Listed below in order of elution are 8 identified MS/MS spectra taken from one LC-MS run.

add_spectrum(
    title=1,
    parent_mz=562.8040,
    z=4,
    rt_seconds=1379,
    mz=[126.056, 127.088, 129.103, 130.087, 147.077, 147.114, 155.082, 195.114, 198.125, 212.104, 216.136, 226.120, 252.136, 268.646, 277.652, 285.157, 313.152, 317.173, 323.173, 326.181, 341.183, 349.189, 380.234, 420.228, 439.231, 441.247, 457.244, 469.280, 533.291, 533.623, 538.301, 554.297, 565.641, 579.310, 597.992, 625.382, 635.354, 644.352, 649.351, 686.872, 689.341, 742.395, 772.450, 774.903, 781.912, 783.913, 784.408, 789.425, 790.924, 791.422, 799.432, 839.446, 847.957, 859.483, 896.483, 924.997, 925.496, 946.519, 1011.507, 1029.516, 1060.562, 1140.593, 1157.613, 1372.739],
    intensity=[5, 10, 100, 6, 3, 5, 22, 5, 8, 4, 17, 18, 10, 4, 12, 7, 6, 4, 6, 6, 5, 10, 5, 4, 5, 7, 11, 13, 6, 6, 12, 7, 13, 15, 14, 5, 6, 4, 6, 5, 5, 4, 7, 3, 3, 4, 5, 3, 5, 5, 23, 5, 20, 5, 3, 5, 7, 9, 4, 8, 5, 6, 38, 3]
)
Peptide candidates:
#1 SSKPGPPPQSKPNSSFRPPQK, confident
Calculated monoisotopic mass: 2247.1760 Da; Precursor error: +4.8 ppm; Explained intensity: 93%; Protein's organism: Homo sapiens
Annotated peaks:
127.088 → internal PG-CO
129.103 → y1-H2O+
130.087 → y1-NH3+
147.077 → a2+
147.114 → y1+
155.082 → internal PG
195.114 → internal PP
198.125 → internal PQ-CO
212.104 → internal PN
216.136 → internal SK
226.120 → internal PQ
252.136 → internal PGP
268.646 → b6-H2O++
277.652 → b6++
285.157 → b3-H2O+
313.152 → internal PQS
317.173 → b7-H2O++
323.173 → internal PPQ
326.181 → b7++
349.189 → internal PGPP
380.234 → internal KPGP
420.228 → internal PPPQ
439.231 → b5-H2O+
441.247 → internal PQSK
457.244 → b5+
469.280 → y4+
533.291 → y14+++
533.623 → y14+++ M+1
538.301 → internal PPQSK
554.297 → b6+
565.641 → y15+++
579.310 → y10++
597.992 → y16+++
625.382 → y5+
635.354 → internal PPPQSK
649.351 → y18+++
686.872 → y12++
689.341 → internal PNSSFR
742.395 → y13-NH3++
772.450 → y6+
790.924 → y14-NH3++
791.422 → y14-NH3++ M+1
799.432 → y14++
839.446 → y15-NH3++
847.957 → y15++
859.483 → y7+
896.483 → y16++
924.997 → y17++
925.496 → y17++ M+1
946.519 → y8+
1060.562 → y9+
1140.593 → y10-NH3+
1157.613 → y10+
1372.739 → y12+

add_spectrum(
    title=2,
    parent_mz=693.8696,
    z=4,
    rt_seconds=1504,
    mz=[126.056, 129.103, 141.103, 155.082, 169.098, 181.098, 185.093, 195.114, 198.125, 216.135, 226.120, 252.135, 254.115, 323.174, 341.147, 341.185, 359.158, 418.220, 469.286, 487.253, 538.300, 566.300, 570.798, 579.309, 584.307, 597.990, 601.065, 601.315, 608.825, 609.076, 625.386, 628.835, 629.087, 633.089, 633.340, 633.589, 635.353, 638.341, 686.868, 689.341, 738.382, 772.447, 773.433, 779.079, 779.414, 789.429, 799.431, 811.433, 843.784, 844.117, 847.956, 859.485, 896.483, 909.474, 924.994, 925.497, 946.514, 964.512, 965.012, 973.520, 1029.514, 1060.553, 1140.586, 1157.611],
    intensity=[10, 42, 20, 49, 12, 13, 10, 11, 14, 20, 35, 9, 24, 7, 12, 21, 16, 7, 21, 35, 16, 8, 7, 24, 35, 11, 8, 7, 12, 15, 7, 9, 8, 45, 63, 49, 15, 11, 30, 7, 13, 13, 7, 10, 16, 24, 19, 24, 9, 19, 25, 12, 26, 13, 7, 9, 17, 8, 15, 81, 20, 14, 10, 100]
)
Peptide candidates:
#1 ATAPPSSSKPGPPPQSKPNSSFRPPQK, confident
Calculated monoisotopic mass: 2771.4355 Da; Precursor error: +5.0 ppm; Explained intensity: 80%; Protein's organism: Homo sapiens
Annotated peaks:
129.103 → y1-H2O+
141.103 → internal AP-CO
155.082 → b2-H2O+
169.098 → internal AP
185.093 → internal PS
195.114 → internal PP
216.135 → a3+
226.120 → b3-H2O+
252.135 → internal PGP
323.174 → b4-H2O+
341.185 → b4+
359.158 → internal PSSS
487.253 → internal PSSSK
538.300 → internal PPQSK
570.798 → y10-NH3++
579.309 → y10++
584.307 → internal PPSSSK
597.990 → y16+++
625.386 → y5+
633.089 → y24++++
633.340 → y24++++ M+1
633.589 → y24++++ M+2
635.353 → internal PPPQSK
686.868 → y12++
689.341 → internal PNSSFR
772.447 → y6+
779.079 → y22+++
779.414 → y22+++ M+1
799.431 → y14++
811.433 → y23+++
843.784 → y24+++
844.117 → y24+++ M+1
847.956 → y15++
859.485 → y7+
896.483 → y16++
924.994 → y17++
925.497 → y17++ M+1
946.514 → y8+
964.512 → y18-H2O++
965.012 → y18-NH3++
973.520 → y18++
1060.553 → y9+
1140.586 → y10-NH3+
1157.611 → y10+

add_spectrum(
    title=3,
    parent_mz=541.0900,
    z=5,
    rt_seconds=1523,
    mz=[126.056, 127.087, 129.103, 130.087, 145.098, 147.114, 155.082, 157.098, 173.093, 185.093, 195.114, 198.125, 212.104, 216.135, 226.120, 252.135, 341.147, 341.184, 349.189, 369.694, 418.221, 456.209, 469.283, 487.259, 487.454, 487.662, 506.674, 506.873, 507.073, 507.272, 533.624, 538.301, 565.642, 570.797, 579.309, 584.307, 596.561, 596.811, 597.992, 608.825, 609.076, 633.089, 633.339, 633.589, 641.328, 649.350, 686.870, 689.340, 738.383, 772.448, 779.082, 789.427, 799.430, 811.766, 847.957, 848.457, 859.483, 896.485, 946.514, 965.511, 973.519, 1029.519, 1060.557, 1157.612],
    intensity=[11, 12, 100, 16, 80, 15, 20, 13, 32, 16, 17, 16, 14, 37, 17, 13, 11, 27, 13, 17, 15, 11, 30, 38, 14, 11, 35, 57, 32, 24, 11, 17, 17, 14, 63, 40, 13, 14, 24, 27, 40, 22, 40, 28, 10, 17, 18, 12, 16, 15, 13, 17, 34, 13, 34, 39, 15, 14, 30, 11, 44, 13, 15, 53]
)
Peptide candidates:
#1 TAPPSSSKPGPPPQSKPNSSFRPPQK, confident
Calculated monoisotopic mass: 2700.3984 Da; Precursor error: +5.6 ppm; Explained intensity: 78%; Protein's organism: Homo sapiens
Annotated peaks:
129.103 → y1-H2O+
130.087 → y1-NH3+
145.098 → a2+
147.114 → y1+
155.082 → b2-H2O+
157.098 → internal PS-CO
173.093 → b2+
185.093 → internal PS
195.114 → internal PP
198.125 → internal PQ-CO
212.104 → internal PN
216.135 → internal SK
226.120 → internal PQ
252.135 → b3-H2O+
349.189 → b4-H2O+
369.694 → b8-H2O++
418.221 → b9-H2O++
456.209 → internal PPSSS
469.283 → y4+
487.259 → y23^5
506.674 → y24^5
506.873 → y24^5 M+1
507.073 → y24^5 M+2
507.272 → y24^5 M+3
538.301 → internal PPQSK
565.642 → y15+++
570.797 → y10-NH3++
579.309 → y10++
584.307 → internal PPSSSK
597.992 → y16+++
649.350 → y18+++
686.870 → y12++
689.340 → internal PNSSFR
738.383 → b8-H2O+
772.448 → y6+
779.082 → y22+++
799.430 → y14++
847.957 → y15++
848.457 → y15++ M+1
859.483 → y7+
896.485 → y16++
946.514 → y8+
973.519 → y18++
1060.557 → y9+
1157.612 → y10+

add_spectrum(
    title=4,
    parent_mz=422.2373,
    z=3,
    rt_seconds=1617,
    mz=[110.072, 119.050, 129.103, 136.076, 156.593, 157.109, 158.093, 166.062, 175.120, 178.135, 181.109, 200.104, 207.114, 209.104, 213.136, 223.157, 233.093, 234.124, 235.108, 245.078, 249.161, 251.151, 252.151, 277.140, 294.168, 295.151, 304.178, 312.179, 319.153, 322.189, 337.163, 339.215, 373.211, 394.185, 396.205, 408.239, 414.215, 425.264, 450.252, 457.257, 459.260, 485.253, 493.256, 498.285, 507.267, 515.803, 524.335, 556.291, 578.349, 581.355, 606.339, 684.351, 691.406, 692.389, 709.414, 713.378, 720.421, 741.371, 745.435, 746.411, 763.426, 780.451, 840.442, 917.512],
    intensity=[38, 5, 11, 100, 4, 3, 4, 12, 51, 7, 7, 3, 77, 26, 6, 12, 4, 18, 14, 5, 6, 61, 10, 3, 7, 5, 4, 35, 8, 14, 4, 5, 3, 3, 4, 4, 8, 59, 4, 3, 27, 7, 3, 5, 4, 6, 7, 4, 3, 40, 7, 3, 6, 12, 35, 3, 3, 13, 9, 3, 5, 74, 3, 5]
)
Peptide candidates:
#1 AYLHAQGVIHR, confident
Calculated monoisotopic mass: 1263.6836 Da; Precursor error: +5.1 ppm; Explained intensity: 86%; Protein's organism: Homo sapiens
Annotated peaks:
110.072 → imm H
136.076 → imm Y
156.593 → y2++
157.109 → y1-H2O+
158.093 → y1-NH3+
175.120 → y1+
181.109 → internal HA-CO
200.104 → internal AQ
207.114 → a2+
209.104 → internal HA
213.136 → y3++
223.157 → internal LH-CO
234.124 → b4-H2O++
235.108 → b2+
251.151 → internal LH
294.168 → y2-H2O+
295.151 → y2-NH3+
312.179 → y2+
322.189 → internal LHA
337.163 → internal HAQ
394.185 → internal HAQG
408.239 → y3-NH3+
414.215 → internal YLH
425.264 → y3+
450.252 → internal LHAQ
457.257 → a4+
459.260 → y8++
485.253 → b4+
515.803 → y9++
524.335 → y4+
556.291 → b5+
581.355 → y5+
684.351 → b6+
692.389 → y6-NH3+
709.414 → y6+
713.378 → a7+
741.371 → b7+
763.426 → y7-NH3+
780.451 → y7+
840.442 → b8+
917.512 → y8+

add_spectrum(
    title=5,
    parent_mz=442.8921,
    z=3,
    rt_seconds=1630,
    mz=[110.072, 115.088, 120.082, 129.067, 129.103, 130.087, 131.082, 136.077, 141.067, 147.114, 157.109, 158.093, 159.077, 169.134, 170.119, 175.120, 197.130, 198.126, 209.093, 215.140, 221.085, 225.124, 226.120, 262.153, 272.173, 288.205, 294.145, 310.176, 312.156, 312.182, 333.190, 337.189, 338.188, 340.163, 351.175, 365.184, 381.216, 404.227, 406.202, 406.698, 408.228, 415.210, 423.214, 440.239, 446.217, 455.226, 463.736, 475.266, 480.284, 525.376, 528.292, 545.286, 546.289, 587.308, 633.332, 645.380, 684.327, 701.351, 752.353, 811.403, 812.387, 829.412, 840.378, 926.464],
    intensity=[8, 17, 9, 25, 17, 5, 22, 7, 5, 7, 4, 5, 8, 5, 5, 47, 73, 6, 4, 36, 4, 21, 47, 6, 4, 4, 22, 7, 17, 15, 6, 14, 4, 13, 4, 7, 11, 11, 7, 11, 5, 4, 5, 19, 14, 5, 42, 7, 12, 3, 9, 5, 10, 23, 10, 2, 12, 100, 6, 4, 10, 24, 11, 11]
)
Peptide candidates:
#1 EISAPQNFQHR, confident
Calculated monoisotopic mass: 1325.6476 Da; Precursor error: +5.1 ppm; Explained intensity: 59%; Protein's organism: Homo sapiens
Annotated peaks:
110.072 → imm H
120.082 → imm F
131.082 → internal SA-CO
141.067 → internal SA-H2O
157.109 → y1-H2O+
158.093 → y1-NH3+
159.077 → internal SA
175.120 → y1+
198.126 → internal PQ-CO
215.140 → a2+
225.124 → b2-H2O+
226.120 → internal PQ
312.156 → b3-H2O+
312.182 → y2+
340.163 → internal PQN
406.698 → y6-NH3++
415.210 → y6++
423.214 → y3-NH3+
440.239 → y3+
455.226 → y7-NH3++
463.736 → y7++
587.308 → y4+
684.327 → y5-NH3+
701.351 → y5+
752.353 → internal PQNFQH
812.387 → y6-NH3+
829.412 → y6+
926.464 → y7+

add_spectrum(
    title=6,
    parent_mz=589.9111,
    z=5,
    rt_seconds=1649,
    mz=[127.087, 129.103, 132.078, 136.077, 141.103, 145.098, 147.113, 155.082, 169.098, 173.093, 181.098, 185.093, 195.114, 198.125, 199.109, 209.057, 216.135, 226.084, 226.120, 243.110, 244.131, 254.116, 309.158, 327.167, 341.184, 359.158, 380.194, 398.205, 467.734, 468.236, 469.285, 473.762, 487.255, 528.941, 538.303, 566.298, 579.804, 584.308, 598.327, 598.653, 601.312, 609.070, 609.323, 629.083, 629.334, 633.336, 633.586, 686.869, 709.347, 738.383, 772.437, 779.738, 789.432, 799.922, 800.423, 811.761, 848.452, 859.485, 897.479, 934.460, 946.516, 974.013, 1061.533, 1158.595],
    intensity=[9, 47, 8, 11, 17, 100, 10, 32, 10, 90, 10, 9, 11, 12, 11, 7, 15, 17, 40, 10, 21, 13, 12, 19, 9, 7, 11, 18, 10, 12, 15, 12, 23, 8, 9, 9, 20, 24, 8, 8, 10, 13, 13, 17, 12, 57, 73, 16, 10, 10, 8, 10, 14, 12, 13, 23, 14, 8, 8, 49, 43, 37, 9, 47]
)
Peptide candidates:
#1 TAATAPPSSSKPGPPPQSKPN[Deamidated]SSFRPPQK, confident
Calculated monoisotopic mass: 2944.5043 Da; Precursor error: +5.0 ppm; Explained intensity: 61%; Protein's organism: Homo sapiens
Annotated peaks:
129.103 → y1-H2O+
141.103 → internal AP-CO
145.098 → a2+
147.113 → y1+
155.082 → b2-H2O+
169.098 → internal AP
173.093 → b2+
185.093 → internal PS
195.114 → internal PP
216.135 → a3+
226.120 → b3-H2O+
244.131 → b3+
327.167 → b4-H2O+
341.184 → internal KPN[Deamidated]
359.158 → internal PSSS
398.205 → b5-H2O+
469.285 → y4+
473.762 → y8++
487.255 → internal PSSSK
538.303 → internal PPQSK
579.804 → y10++
584.308 → internal PPSSSK
598.327 → y16+++
799.922 → y14++
800.423 → y14++ M+1
811.761 → y23+++
848.452 → y15++
859.485 → y7+
946.516 → y8+
974.013 → y18++
1061.533 → y9+
1158.595 → y10+

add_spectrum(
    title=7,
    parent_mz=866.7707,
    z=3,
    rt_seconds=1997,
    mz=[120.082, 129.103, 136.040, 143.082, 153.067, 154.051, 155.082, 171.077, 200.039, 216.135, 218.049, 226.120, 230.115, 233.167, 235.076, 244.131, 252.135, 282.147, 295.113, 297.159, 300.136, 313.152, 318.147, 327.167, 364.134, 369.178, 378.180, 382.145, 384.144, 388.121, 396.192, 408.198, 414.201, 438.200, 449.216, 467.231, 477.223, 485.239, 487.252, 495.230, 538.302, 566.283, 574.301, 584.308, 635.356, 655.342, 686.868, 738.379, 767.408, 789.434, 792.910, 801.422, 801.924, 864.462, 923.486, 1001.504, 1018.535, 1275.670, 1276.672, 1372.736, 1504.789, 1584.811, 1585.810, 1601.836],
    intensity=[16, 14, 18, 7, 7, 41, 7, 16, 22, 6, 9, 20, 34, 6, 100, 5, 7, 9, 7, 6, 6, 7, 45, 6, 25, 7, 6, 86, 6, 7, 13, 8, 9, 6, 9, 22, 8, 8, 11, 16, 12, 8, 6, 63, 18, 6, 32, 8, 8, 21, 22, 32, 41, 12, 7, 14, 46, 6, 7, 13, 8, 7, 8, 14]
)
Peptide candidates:
#1 SM[Oxidation]FLSTAATAPPSSSKPGPPPQSKPN, fairly confident
Calculated monoisotopic mass: 2597.2796 Da; Precursor error: +4.1 ppm; Explained intensity: 72%; Protein's organism: Homo sapiens
Annotated peaks:
120.082 → imm F
143.082 → internal AA
155.082 → internal PG
171.077 → b2-CH4SO+
216.135 → internal SK
226.120 → internal PQ
230.115 → y2+
235.076 → b2+
244.131 → internal TAA
252.135 → internal PGP
282.147 → internal PPS
295.113 → internal M[Oxidation]F
313.152 → internal PQS
318.147 → b3-CH4SO+
327.167 → y6-NH3++
364.134 → b3-H2O+
369.178 → internal PPSS
382.145 → b3+
408.198 → internal M[Oxidation]FL
467.231 → a4+
477.223 → b4-H2O+
487.252 → internal PSSSK
495.230 → b4+
538.302 → internal PPQSK
574.301 → internal PGPPPQ
584.308 → internal PPSSSK
635.356 → internal PPPQSK
767.408 → y7+
792.910 → y16-NH3++
801.422 → y16++
801.924 → y16++ M+1
864.462 → y8+
1001.504 → y10-NH3+
1018.535 → y10+
1504.789 → y15+
1584.811 → y16-NH3+
1585.810 → y16-NH3+ M+1
1601.836 → y16+

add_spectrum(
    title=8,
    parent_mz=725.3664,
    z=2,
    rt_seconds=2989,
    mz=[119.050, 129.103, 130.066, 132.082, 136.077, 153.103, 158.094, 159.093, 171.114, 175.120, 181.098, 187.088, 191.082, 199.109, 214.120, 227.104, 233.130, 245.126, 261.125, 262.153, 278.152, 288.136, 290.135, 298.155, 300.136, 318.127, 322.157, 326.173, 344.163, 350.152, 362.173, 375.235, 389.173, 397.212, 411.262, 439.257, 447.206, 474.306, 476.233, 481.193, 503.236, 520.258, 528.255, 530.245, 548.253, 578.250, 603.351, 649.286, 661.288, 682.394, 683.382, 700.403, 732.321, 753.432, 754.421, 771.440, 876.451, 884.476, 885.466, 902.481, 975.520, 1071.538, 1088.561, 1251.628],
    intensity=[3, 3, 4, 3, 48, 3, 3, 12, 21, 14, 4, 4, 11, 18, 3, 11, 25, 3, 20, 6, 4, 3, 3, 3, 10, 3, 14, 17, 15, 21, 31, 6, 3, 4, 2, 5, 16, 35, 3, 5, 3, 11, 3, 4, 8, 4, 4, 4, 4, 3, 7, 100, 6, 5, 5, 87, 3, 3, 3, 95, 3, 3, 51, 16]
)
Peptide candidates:
#1 TPYWMAPEVISR, confident
Calculated monoisotopic mass: 1448.7122 Da; Precursor error: +4.2 ppm; Explained intensity: 91%
Annotated peaks:
136.077 → imm Y
158.094 → y1-NH3+
159.093 → imm W
171.114 → a2+
175.120 → y1+
181.098 → b2-H2O+
199.109 → b2+
227.104 → internal PE
233.130 → internal PY-CO
245.126 → y2-NH3+
261.125 → internal PY
262.153 → y2+
290.135 → internal WM-CO
318.127 → internal WM
322.157 → internal YW-CO
326.173 → internal PEV
344.163 → b3-H2O+
350.152 → internal YW
362.173 → b3+
375.235 → y3+
397.212 → internal APEV
439.257 → internal PEVI
447.206 → internal PYW
474.306 → y4+
481.193 → internal YWM
520.258 → a4+
530.245 → b4-H2O+
548.253 → b4+
578.250 → internal PYWM
603.351 → y5+
649.286 → internal PYWMA
661.288 → b5-H2O+
682.394 → y6-H2O+
683.382 → y6-NH3+
700.403 → y6+
732.321 → b6-H2O+
753.432 → y7-H2O+
754.421 → y7-NH3+
771.440 → y7+
884.476 → y8-H2O+
902.481 → y8+
1071.538 → y9-NH3+
1088.561 → y9+
1251.628 → y10+

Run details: Sample species: Homo sapiens. MS/MS fragmentation: HCD.